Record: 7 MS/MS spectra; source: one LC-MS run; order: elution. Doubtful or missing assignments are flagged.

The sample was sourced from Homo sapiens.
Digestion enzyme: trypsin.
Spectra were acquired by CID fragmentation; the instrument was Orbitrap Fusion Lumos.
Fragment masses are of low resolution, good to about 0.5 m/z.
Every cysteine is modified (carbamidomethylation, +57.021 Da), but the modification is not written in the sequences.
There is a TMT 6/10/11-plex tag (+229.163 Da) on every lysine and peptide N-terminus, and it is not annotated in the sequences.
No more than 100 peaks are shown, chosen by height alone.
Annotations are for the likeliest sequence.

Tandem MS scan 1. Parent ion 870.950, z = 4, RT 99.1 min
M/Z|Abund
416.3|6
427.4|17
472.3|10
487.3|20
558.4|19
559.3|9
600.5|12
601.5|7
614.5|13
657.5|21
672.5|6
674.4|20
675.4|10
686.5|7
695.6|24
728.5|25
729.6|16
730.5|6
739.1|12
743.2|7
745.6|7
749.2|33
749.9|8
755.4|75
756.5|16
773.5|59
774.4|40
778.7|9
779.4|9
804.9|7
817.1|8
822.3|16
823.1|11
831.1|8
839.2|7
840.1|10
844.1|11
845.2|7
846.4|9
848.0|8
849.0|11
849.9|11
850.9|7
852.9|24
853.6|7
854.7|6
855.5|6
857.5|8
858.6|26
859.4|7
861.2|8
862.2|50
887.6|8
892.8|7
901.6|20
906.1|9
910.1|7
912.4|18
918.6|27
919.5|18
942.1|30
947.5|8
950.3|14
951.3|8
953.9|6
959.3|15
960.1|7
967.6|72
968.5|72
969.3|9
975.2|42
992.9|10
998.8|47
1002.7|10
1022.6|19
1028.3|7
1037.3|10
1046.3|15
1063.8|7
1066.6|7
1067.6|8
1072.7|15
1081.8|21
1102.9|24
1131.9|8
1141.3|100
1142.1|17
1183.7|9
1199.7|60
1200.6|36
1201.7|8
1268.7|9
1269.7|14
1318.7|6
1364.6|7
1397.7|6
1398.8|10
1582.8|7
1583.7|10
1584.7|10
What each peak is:
* 416.3 = y3 +QLR
* 487.3 = y4 +A
* 558.4 = y5 +A
* 657.5 = y6 +V
* 728.5 = y7 +A
* 1199.7 = y12
* 600.5 = y12++
* 901.6 = y16++
* 959.3 = y17++ +D
* 1002.7 = y18++ +S
* 1046.3 = y19++ +S
* 1081.8 = y20++ +A
* 1268.7 = y23++ +DCV
* 846.4 = y23+++
* 672.5 = b4
* 773.5 = b5 +T
* 887.6 = b6 +N
* 1318.7 = b10
* 1141.3 = b18++
* 892.8 = y16-H2O++
* 950.3 = y17-H2O++
* 427.4 = b2-H2O
* 910.1 = b16-H2O++
* 1200.6 = y12 iso1
Suggested sequence: QSNLTNGDCVASSDGTSKPSSSLAVAAQLR with an M+1 precursor, 99%
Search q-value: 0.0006; Organism: Homo sapiens

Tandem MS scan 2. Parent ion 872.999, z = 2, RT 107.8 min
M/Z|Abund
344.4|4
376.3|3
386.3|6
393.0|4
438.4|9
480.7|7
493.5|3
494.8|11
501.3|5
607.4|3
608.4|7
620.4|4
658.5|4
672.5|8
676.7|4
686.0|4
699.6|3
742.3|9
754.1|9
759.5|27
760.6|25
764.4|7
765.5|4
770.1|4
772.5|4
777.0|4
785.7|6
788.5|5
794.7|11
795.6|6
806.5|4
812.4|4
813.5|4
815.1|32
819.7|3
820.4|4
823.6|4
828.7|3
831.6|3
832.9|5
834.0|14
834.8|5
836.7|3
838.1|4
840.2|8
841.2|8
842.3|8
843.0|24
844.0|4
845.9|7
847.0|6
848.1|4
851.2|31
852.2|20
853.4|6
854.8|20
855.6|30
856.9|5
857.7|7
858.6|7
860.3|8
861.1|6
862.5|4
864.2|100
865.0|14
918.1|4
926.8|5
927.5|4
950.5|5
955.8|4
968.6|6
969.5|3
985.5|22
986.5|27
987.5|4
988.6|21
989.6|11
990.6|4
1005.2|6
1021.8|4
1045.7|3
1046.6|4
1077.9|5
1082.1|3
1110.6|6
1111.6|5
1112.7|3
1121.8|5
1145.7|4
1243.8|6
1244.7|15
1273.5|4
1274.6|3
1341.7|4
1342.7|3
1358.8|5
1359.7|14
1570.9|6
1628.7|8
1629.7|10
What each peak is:
* 759.5 = y7
* 989.6 = y9 +N[Deamidated]D
* 1046.6 = y10 +G
* 1145.7 = y11 +V
* 1244.7 = y12 +V
* 1359.7 = y13 +D
* 386.3 = b1 +R
* 501.3 = b2 +D
* 699.6 = b4 +VV
* 986.5 = b7 +GN[Deamidated]D
* 1570.9 = b13
* 1341.7 = y13-H2O
* 968.6 = b7-H2O
* 864.2 = prec-H2O++
* 865.0 = prec-NH3++
* 987.5 = b7 iso1
* 990.6 = y9 iso1
Suggested sequence: RDVVGN[Deamidated]DVATILSR, 60%; RDVVGNDVATILSR with an M+1 precursor, 30%
A deamidated peptide is hard to tell from a heavier isotope of the unmodified one.
Organism: Homo sapiens

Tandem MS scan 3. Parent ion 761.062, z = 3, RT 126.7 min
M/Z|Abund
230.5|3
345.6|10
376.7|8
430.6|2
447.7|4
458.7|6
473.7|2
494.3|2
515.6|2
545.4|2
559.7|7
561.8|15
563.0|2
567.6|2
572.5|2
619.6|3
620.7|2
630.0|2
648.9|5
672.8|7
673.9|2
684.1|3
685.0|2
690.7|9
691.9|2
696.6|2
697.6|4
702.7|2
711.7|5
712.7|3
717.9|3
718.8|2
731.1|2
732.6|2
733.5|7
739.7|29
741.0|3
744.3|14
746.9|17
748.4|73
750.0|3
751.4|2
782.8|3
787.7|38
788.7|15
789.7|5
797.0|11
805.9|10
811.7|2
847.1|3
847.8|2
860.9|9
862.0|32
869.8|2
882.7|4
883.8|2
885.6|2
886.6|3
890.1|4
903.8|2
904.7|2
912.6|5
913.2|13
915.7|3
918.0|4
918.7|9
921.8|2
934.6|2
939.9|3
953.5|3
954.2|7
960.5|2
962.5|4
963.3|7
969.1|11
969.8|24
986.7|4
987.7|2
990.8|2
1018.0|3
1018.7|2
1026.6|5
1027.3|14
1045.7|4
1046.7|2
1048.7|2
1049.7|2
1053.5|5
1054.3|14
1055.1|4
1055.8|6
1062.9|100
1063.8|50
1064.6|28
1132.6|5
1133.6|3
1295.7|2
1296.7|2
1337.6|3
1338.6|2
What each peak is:
* 376.7 = y1 +K
* 447.7 = y2 +A
* 561.8 = y3 +N
* 811.7 = y5 +VE[Cation:Na]
* 882.7 = y6 +A
* 1045.7 = y7 +Y
* 684.1 = y10++ +AYS
* 345.6 = b1 +D
* 559.7 = b3 +LT
* 672.8 = b4 +L
* 787.7 = b5 +D
* 915.7 = b6 +Q
* 673.9 = b4 iso1
* 788.7 = b5 iso1
* 883.8 = y6 iso1
* 1046.7 = y7 iso1
Suggested sequence: DLTLDQAYSYAVENAK and a sodium ion in place of a proton (+21.982 Da), position not fixed by the fragments, 90%
Organism: Homo sapiens

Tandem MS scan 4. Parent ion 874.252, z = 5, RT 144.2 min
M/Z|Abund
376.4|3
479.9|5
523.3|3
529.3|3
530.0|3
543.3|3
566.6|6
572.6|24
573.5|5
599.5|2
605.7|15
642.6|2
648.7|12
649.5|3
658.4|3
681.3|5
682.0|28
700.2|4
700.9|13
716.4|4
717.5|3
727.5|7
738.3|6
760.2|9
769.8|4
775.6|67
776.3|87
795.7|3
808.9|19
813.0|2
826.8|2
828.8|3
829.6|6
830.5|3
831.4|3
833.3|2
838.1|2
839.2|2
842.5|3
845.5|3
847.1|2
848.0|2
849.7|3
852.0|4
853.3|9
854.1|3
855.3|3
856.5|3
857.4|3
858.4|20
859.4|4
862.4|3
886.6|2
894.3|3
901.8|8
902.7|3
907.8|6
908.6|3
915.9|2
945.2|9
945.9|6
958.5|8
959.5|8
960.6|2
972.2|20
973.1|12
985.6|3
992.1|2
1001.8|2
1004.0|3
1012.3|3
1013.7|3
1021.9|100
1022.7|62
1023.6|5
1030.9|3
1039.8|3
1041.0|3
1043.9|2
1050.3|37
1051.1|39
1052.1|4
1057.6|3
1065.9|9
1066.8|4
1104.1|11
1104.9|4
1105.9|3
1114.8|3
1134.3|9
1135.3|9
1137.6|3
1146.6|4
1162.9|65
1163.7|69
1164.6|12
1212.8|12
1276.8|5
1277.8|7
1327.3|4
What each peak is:
* 985.6 = y8
* 901.8 = y14++
* 1050.3 = y17++ +PLS
* 700.9 = y17+++
* 1162.9 = y19++ +PQ
* 775.6 = y19+++
* 1212.8 = y20++ +V
* 1065.9 = y25+++
* 1104.1 = y26+++ +D
* 716.4 = b4
* 829.6 = b5 +L
* 958.5 = b6 +E
* 1057.6 = b7 +V
* 858.4 = b11++
* 972.2 = b13++ +VE
* 1021.9 = b14++ +V
* 1134.3 = b16++ +PQ
* 808.9 = y13++ or y20+++
* 830.5 = b5 iso1
Suggested sequence: ELEDLEVDGQKVEVPQPLSWYPEELAWHTN[Deamidated]LSR with an M+1 precursor, 85%
Organism: Homo sapiens

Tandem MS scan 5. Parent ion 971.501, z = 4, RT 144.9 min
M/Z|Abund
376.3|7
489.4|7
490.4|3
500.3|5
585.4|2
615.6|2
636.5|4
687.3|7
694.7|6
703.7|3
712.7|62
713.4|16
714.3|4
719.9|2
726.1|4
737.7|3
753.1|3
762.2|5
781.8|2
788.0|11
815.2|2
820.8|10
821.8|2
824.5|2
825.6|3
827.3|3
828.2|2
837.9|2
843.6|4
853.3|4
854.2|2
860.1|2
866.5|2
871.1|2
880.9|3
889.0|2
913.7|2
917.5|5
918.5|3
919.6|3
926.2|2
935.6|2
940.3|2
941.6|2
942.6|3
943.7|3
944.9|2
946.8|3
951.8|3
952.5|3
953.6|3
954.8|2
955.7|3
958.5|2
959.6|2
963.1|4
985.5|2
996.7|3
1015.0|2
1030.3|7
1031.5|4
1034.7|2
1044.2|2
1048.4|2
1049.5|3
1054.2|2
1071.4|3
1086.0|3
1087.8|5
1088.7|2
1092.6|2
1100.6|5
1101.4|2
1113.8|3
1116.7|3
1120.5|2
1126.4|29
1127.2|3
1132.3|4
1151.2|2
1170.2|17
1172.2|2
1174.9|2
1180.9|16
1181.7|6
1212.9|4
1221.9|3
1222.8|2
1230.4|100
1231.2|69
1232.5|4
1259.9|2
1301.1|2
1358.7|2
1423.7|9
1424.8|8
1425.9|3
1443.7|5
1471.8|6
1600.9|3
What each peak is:
* 376.3 = y1 +K
* 489.4 = y2 +I
* 636.5 = y3 +F
* 1100.6 = y7
* 1423.7 = y10 +PPE
* 712.7 = y10++
* 1180.9 = b17++
* 1230.4 = b18++ +V
* 490.4 = y2 iso1
* 1424.8 = y10 iso1
Suggested sequence: DPPANLFEDMDLNKDGEVPPEEFSTFIK with an M+1 precursor, 85%
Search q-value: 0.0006; Organism: Homo sapiens

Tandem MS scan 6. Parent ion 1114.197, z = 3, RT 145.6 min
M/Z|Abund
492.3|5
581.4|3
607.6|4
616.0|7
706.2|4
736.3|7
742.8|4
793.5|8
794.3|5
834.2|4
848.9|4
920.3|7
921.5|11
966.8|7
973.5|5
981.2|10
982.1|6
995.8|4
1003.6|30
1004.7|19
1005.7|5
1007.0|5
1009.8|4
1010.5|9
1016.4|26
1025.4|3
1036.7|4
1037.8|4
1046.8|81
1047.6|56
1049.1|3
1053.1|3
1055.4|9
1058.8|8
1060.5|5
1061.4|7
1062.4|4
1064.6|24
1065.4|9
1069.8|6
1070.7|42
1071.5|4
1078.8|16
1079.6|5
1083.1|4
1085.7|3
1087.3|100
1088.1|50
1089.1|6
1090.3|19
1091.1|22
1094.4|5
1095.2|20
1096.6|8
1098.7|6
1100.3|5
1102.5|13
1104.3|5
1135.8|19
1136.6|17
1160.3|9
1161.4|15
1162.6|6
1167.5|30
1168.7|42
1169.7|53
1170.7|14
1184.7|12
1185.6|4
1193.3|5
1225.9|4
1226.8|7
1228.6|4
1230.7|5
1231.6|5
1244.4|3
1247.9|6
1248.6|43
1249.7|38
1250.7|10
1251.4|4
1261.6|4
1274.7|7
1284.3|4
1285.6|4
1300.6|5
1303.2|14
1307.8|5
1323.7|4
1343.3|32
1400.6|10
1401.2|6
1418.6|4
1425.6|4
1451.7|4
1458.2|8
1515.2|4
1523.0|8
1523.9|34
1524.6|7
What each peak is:
* 973.5 = y8
* 1070.7 = y9 +P
* 1167.5 = y10 +P
* 921.5 = y16++
* 1046.8 = y19++ +PPG
* 1090.3 = y20++ +S
* 1169.7 = y22++ +GT
* 1274.7 = y24++ +PI
* 1303.2 = y25++ +G
* 492.3 = b2 +FD
* 736.3 = b4 +PF
* 793.5 = b5 +G
* 1003.6 = b7 +PI
* 1060.5 = b8 +G
* 1161.4 = b9 +T
* 1248.6 = b10 +S
* 1087.3 = b19++
* 1135.8 = b20++ +P
* 1184.7 = b21++ +P
* 1261.6 = b23++ +PG
* 1343.3 = b24++ +Y
* 1400.6 = b25++ +D
* 1458.2 = b26++ +D
* 1523.9 = b27++ +M
* 1078.8 = b19-H2O++
* 1004.7 = b7 iso1
* 1071.5 = y9 iso1
* 1162.6 = b9 iso1
* 1249.7 = b10 iso1
Suggested sequence: FDPFGPIGTSPPGPN[Deamidated]PDHLPPPGYDDMYL, 75%

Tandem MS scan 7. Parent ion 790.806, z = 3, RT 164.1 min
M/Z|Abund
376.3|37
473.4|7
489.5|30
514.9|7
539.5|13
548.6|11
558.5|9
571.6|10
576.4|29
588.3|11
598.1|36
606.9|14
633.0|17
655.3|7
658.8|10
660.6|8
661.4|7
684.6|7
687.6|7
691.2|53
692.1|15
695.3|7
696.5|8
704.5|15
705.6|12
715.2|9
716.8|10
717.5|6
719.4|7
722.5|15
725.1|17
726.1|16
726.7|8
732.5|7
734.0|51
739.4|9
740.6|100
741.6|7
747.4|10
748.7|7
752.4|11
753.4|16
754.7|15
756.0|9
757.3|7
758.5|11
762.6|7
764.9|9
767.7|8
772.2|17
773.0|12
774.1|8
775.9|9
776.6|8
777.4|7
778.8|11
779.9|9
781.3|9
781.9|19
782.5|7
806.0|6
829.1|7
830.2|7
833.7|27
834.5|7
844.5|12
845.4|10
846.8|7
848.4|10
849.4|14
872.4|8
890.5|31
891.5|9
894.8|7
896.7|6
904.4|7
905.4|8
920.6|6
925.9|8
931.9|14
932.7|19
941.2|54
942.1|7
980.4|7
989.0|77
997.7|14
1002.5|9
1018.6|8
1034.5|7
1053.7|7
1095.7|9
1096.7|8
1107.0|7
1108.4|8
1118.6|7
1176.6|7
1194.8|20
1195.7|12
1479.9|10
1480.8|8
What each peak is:
* 376.3 = y1 +K
* 489.5 = y2 +L
* 576.4 = y3 +S
* 704.5 = y4 +Q
* 890.5 = y5 +W
* 1095.7 = b8
* 548.6 = b8++
* 1194.8 = b9 +V
* 598.1 = b9++
* 691.2 = b10++ +W
* 1479.9 = b11 +V
* 740.6 = b11++
* 833.7 = b12++ +W
* 941.2 = b14++ +QS
* 997.7 = b15++ +L
* 539.5 = b8-H2O++
* 891.5 = y5 iso1
* 1096.7 = b8 iso1
* 1195.7 = b9 iso1
* 1480.8 = b11 iso1
Suggested sequence: ILPDLNTVVWVWQSLK with an M+1 precursor, 90%
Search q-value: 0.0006; Organism: Homo sapiens